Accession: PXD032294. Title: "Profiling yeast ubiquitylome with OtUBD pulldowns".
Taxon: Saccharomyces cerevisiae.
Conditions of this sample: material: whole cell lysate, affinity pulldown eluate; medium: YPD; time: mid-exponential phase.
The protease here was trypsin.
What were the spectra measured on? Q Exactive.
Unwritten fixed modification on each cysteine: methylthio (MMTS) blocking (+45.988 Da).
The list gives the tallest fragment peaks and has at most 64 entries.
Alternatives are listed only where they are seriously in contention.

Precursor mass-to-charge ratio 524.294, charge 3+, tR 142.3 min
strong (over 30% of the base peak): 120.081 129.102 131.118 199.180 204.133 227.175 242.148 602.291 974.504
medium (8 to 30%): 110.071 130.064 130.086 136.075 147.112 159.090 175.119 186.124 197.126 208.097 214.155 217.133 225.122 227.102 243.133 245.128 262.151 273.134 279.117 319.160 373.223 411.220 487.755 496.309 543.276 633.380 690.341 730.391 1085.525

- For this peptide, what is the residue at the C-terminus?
  Lysine (K).

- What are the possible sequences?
  LQLLEPFKPWN(deam)GK (very strong, 99%)

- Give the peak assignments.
  120.081	imm(F)
129.102	y1-H2O+
130.086	y1-NH3+
147.112	y1+
159.090	imm(W)
186.124	y2-H2O+
199.180	LL-CO internal
204.133	y2+
214.155	a2+
217.133	PF-CO internal
225.122	b2-NH3+
227.102	EP internal
227.175	LL internal
242.148	b2+
243.133	LE internal
245.128	PF internal
319.160	y3+
373.223	PFK internal
487.755	y8++
543.276	y9-H2O++
602.291	y5+
730.391	y6+
974.504	y8+

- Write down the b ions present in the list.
  b2.

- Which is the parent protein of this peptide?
  Homocitrate dehydratase, mitochondrial (ACO2, P39533), residues 569 to 581.